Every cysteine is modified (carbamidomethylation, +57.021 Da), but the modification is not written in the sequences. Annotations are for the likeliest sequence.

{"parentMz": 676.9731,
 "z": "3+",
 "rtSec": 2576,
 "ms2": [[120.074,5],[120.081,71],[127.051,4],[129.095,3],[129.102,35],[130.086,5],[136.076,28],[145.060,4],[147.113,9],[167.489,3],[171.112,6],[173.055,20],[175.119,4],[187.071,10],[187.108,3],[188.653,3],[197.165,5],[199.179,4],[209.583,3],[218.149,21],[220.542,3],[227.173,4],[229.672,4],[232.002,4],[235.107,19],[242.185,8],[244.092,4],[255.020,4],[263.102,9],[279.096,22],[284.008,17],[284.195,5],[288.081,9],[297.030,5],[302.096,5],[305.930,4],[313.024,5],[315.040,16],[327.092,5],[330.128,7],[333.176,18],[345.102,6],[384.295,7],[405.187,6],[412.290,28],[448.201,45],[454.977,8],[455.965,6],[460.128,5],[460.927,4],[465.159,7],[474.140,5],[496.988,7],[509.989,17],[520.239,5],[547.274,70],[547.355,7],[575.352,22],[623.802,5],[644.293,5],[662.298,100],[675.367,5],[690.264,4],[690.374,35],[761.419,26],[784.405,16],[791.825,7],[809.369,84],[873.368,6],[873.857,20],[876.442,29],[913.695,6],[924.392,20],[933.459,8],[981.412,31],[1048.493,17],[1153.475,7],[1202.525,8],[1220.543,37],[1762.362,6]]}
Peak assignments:
120.081  imm F
129.102  y1-H2O
130.086  y1-NH3
136.076  imm Y
145.060  DG-CO internal
147.113  y1
171.112  LG internal
173.055  DG internal
187.071  DA internal
218.149  y2
235.107  DF-CO internal
242.185  b2
244.092  ADG internal
263.102  DF internal
279.096  YD internal
284.195  LGI internal
288.081  DGD internal
302.096  DAD internal
330.128  DVD internal
333.176  y3
345.102  DGDG internal
384.295  a4
405.187  y7²⁺
412.290  b4
448.201  y4
465.159  YDAD internal
547.274  y5
547.355  a5
575.352  b5
644.293  y6-H2O
662.298  y6
690.374  b6
761.419  b7
809.369  y7
876.442  b8
924.392  y8
933.459  b9
981.412  y9
1048.493  b10
1153.475  y11
1202.525  b12-H2O
1220.543  b12
Matches:
1) KLGIYDADGDGDFDVDDAK (prob. 99%)
PTMs: none; Molecular formula: C87H129N21O35; Calculated mass: 2027.8960 Da; Precursor mass error: +0.7 ppm; Share of listed intensity explained: 79%; Protein: Aspartyl/asparaginyl beta-hydroxylase (ASPH, Q12797); Location: 86-104; Species: Homo sapiens

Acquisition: Sample species: Homo sapiens. How were the ions fragmented? By HCD.